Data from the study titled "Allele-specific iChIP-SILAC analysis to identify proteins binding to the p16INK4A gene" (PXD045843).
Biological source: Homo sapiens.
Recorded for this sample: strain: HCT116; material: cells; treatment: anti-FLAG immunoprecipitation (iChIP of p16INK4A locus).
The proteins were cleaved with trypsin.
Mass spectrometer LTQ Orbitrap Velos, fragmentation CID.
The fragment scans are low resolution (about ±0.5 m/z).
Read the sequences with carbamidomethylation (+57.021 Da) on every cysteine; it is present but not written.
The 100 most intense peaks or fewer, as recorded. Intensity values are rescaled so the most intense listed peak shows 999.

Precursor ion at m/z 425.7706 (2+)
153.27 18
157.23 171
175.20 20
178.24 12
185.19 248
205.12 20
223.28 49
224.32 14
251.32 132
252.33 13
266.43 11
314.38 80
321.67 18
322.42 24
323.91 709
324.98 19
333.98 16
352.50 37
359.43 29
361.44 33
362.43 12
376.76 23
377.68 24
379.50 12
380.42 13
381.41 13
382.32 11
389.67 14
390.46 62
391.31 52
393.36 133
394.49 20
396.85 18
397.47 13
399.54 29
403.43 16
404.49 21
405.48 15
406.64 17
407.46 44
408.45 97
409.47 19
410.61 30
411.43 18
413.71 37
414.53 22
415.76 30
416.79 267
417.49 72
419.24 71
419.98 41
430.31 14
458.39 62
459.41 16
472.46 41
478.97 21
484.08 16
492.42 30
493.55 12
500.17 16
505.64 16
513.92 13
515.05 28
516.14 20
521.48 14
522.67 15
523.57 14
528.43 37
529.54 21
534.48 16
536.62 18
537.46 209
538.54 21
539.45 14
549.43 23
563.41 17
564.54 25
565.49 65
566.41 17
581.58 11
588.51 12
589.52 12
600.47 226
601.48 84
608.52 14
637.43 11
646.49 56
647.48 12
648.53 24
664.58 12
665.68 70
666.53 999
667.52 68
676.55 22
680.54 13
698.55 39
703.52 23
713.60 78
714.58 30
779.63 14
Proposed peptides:
- ALELTGLK(+6) [fairly high, 95%]
Modified residues: a heavy SILAC label on K8; Calculated monoisotopic mass: 849.5267 Da; Precursor mass error: -0.1 ppm; Share of listed intensity explained: 39%; Bonds covered: 4 of 7; Protein match: Nucleolin (NCL, P19338); Position in protein: 363-370; Measured neutral mass: 849.527 Da
Matched peaks: 157.23 [a2], 185.19 [b2], 314.38 [b3], 416.79 [precursor-H2O++], 528.43 [b5], 537.46 [y5], 538.54 [y5 isotope], 648.53 [y6-H2O], 666.53 [y6], 667.52 [y6 isotope], 698.55 [b7]